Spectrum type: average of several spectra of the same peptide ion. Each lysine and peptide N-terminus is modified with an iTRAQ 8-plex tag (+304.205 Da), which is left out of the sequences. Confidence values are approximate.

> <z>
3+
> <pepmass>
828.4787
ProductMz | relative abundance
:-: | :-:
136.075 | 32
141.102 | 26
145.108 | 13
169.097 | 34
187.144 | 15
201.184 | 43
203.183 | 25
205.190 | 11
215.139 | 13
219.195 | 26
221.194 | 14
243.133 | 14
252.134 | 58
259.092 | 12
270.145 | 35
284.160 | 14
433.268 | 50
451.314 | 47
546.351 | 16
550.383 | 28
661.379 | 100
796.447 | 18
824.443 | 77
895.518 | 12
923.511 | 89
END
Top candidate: QLDYVPATISALEEVVK - 90%
Calculated monoisotopic mass: 2482.4144 Da; Explained intensity: 82%; Bond coverage: 7 of 16; Order not shown by the fragments: P6-V15
Annotation:
661.379  b3
923.511  b5
824.443  b4
252.134  PAT-H2O internal
433.268  b1
451.314  y1
270.145  PAT internal
169.097  PA internal
136.075  immonium Y
550.383  y2
141.102  PA-CO internal
796.447  a4
546.351  b2
187.144  TI-CO internal
243.133  LE internal
215.139  TI internal
259.092  EE internal
895.518  a5

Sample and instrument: Sample species: Arabidopsis thaliana. Spectra were acquired by HCD fragmentation.